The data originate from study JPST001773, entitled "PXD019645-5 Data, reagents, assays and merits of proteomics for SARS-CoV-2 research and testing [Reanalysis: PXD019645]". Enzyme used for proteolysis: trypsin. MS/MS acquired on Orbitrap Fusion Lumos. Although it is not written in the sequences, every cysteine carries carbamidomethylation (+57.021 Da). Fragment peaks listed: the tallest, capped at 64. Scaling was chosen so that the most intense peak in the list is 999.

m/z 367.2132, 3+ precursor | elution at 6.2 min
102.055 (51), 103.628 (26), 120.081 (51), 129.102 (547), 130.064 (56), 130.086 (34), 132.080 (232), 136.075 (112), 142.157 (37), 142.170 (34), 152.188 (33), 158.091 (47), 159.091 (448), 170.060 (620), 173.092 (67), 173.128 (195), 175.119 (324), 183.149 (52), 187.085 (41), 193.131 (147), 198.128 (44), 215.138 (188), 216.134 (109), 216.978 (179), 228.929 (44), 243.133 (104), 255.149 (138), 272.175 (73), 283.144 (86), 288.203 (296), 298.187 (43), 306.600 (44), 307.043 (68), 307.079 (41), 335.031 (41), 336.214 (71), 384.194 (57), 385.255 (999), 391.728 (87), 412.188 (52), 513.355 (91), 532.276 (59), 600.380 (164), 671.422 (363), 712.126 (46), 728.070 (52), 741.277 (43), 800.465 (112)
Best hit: WLEASKPLR
Confidence in the match: 0.50
Competing matches: WLEASKPIR, 0.50
Measured neutral mass: 1098.618 Da
Marked peaks (first sequence): immonium E at 102.055, y1-NH3+ at 158.091, immonium W at 159.091, y1+ at 175.119, y3++ at 193.131, int. LE-CO at 215.138, int. SK at 216.134, int. LE at 243.133, a2+ at 272.175, y2+ at 288.203, y6++ at 336.214, y3+ at 385.255, y7-H2O++ at 391.728, y4+ at 513.355, y5+ at 600.380, y6+ at 671.422, y7+ at 800.465